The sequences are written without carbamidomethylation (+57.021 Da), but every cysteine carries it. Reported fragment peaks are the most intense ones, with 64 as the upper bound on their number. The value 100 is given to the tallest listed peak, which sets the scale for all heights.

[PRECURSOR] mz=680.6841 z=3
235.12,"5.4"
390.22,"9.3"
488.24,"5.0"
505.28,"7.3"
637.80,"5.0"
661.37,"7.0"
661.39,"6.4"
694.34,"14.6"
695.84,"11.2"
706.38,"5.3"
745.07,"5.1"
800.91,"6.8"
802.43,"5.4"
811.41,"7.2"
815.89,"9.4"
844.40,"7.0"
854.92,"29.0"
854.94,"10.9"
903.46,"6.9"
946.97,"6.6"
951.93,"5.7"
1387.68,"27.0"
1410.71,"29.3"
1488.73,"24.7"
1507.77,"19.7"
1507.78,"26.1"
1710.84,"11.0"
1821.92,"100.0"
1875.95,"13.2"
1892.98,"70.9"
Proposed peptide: FALSNPHPEISWSALWGK
P(correct): 0.90
Competing matches: nothing close
Modifications: none
Mass error: +1.9 ppm
Bond coverage: 8 of 17
Precursor neutral mass: 2039.030 Da
Fragment assignments:
PH internal: 235.12
y3: 390.22
b9-H2O++: 488.24
y6: 661.37
y14++: 811.41
y15++: 854.92
y12: 1410.71
y13: 1507.77
y16: 1821.92
y17: 1892.98

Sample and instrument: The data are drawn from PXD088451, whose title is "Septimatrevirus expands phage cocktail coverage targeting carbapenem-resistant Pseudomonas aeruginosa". Digest: trypsin. MS used: timsTOF HT.